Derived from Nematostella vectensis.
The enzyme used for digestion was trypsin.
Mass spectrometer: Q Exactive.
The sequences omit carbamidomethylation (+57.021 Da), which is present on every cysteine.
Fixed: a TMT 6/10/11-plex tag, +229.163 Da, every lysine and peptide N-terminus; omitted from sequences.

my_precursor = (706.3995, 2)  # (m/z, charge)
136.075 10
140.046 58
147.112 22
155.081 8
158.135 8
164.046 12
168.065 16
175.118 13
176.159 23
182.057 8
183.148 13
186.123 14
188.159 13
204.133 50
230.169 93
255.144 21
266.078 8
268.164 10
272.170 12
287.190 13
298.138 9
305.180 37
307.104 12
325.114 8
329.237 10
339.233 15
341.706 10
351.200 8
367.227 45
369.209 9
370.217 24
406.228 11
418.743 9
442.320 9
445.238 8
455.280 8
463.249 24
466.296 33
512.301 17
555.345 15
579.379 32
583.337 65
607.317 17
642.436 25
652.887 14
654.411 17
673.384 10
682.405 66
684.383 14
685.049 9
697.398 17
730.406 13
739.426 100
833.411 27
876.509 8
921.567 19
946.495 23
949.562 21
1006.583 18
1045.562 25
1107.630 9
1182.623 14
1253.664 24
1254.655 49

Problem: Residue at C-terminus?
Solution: Arginine (R).

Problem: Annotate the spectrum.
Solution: y1 (175.12) | y2 (272.17) | y5 (607.32) | y7 (833.41) | y8 (946.50) | y9 (1045.56) | b1 (367.23) | b2 (466.30) | b3 (579.38) | b6 (876.51) | y2-NH3 (255.14) | a1 (339.23) | int. PEA (298.14) | immonium Y (136.08) | tag ion (230.17)

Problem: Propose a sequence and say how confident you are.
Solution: HVLPEAYTPR
Estimated confidence: firm
Other contenders: none

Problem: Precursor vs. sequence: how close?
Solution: With a calculated m/z of 706.3984, the error comes to +1.6 ppm.

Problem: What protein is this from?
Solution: Gelsolin-like domain-containing protein (NEMVEDRAFT_v1g98476, A7RZ88), residues 158 to 167.

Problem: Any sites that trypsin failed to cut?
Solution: It has none.